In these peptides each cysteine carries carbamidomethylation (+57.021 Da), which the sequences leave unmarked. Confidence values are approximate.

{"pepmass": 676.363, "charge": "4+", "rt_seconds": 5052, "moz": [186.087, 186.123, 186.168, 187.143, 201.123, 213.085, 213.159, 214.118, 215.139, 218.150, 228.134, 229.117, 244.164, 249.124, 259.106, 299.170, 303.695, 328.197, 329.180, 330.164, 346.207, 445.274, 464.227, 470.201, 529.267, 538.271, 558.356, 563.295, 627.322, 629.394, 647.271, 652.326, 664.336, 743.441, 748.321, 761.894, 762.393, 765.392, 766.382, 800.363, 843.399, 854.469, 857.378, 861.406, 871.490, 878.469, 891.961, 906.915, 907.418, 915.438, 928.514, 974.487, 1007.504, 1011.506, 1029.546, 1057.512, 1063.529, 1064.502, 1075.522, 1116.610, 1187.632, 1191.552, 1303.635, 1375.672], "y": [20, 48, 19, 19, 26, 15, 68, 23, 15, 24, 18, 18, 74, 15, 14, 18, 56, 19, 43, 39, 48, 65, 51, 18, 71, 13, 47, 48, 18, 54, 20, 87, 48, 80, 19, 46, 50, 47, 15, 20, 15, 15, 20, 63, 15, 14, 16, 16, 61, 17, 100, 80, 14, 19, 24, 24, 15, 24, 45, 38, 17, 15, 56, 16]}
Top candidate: VIPDAPHETLLTLDASTGQNALVQAK
Confidence: 90%
Runners-up: n/a
Calculated monoisotopic mass: 2701.4287 Da | Share of listed intensity explained: 33% | Protein match: Signal recognition particle receptor FtsY (ftsY, Q8CWX8) | Protein positions: 408-433 | Observed mass: 2701.423 Da | Residues whose order the peaks leave open: V1-I2, P3-D14, S16-T17, A25-K26
Peak labels: {"201.12": "y2-NH3", "213.16": "b2", "218.15": "y2", "299.17": "NAL internal", "328.20": "y3-H2O", "329.18": "y3-NH3", "330.16": "TLD internal", "346.21": "y3", "445.27": "y4", "558.36": "y5", "629.39": "y6", "647.27": "PDAPHE internal", "743.44": "y7", "854.47": "y8-NH3", "871.49": "y8", "928.51": "y9", "1116.61": "y11", "1187.63": "y12"}

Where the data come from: Species of origin: Streptococcus mutans serotype C. Experimental condition: material: cytoplasmic membrane; medium: Terleckyj defined medium; genotype: srtA deletion. Digestion protease: trypsin. Which instrument? Q Exactive HF.